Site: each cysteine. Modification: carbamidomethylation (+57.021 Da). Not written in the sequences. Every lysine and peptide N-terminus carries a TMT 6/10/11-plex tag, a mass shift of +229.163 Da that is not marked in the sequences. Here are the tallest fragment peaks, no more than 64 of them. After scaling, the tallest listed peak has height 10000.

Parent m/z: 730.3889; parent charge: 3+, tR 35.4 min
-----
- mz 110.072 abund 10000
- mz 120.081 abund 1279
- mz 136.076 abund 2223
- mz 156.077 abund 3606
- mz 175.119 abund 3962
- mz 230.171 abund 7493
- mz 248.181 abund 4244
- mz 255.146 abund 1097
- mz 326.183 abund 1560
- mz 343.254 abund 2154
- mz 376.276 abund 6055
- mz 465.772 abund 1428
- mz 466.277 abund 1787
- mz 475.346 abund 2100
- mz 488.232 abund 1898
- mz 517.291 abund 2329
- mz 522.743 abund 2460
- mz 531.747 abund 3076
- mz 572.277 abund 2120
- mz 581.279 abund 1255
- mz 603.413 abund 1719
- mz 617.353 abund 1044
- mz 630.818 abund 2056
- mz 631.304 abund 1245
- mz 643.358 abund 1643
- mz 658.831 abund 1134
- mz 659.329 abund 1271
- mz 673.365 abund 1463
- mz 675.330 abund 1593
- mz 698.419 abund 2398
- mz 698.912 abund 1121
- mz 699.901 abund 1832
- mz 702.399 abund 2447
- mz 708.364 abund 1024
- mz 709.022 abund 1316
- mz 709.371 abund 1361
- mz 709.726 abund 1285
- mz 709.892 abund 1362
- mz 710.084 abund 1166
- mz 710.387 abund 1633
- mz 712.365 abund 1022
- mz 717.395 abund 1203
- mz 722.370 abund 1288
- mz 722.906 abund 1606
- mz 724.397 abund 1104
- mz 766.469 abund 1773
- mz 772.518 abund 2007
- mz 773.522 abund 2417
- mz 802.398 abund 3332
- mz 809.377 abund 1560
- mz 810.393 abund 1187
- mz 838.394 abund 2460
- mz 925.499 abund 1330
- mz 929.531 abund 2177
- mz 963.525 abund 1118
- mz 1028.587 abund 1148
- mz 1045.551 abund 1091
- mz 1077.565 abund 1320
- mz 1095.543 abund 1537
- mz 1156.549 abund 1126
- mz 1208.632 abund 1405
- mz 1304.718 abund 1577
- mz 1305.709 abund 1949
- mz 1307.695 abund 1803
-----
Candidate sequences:
* AMNEYHSVVYYQVK | 99%
Theoretical neutral mass: 2188.1393 Da
Cleavages seen: 10 of 13
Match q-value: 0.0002
Source protein: Dedicator of cytokinesis 2 (Dock2, A0A8I5ZRT6)
Location: 472-485
Organism: Rattus norvegicus
Neutral mass: 2188.145 Da
Order not shown by the fragments: A1-E4
Ion assignments: 110.072 [imm H], 230.171 [cleaved tag], 376.276 [y_1], 531.747 [b_7^2], 522.743 [b_7-H2O^2], 838.394 [b_5], 136.076 [imm Y], 929.531 [y_5], 572.277 [b_8-H2O^2], 475.346 [y_2], 630.818 [b_9^2], 488.232 [b_6^2], 766.469 [y_4], 603.413 [y_3], 675.330 [b_4], 581.279 [b_8^2], 1028.587 [y_6], 724.397 [prec-H2O^3]

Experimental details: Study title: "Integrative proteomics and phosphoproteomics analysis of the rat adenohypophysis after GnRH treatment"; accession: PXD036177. Derived from Rattus norvegicus. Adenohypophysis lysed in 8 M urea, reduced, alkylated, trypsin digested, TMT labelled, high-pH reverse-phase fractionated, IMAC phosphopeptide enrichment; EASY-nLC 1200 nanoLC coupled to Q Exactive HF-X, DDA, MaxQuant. Experimental condition: material: adenohypophysis; multiplexed conditions: negative control and GnRH (gonadorelin) treated. Peptides were generated by digestion with trypsin. Spectra were acquired by HCD fragmentation.